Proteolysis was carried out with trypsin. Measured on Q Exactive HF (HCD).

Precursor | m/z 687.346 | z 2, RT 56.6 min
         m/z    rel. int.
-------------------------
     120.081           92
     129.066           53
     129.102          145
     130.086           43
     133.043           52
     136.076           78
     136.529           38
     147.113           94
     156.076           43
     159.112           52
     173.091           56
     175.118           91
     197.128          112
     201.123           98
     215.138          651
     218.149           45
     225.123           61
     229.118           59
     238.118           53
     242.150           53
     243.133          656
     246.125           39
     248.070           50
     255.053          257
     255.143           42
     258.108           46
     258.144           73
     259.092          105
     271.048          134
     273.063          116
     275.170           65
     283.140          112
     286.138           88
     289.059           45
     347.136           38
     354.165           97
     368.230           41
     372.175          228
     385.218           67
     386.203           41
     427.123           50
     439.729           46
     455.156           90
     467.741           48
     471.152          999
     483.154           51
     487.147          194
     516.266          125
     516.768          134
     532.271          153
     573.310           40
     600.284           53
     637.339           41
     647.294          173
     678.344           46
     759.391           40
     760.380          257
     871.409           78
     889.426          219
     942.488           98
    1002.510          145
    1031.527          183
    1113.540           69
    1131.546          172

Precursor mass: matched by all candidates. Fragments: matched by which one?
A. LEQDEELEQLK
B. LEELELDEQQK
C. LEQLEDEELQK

Option: B; peptide: LEELELDEQQK. The b and y ions that match come to 3 for A, 10 for B and 4 for C.

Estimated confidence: 90%
Interpreted peaks:
129.10  y1-H2O
130.09  y1-NH3
147.11  y1
201.12  internal LD-CO
215.14  a2
225.12  b2-H2O
229.12  internal LD
243.13  b2
258.11  internal EQ
258.14  y2-NH3
259.09  internal EE
275.17  y2
354.17  b3-H2O
372.18  b3
385.22  y3-H2O
386.20  y3-NH3
532.27  y4
647.29  y5
678.34  p-H2O++
760.38  y6
871.41  y7-H2O
889.43  y7
1002.51  y8
1113.54  y9-H2O
1131.55  y9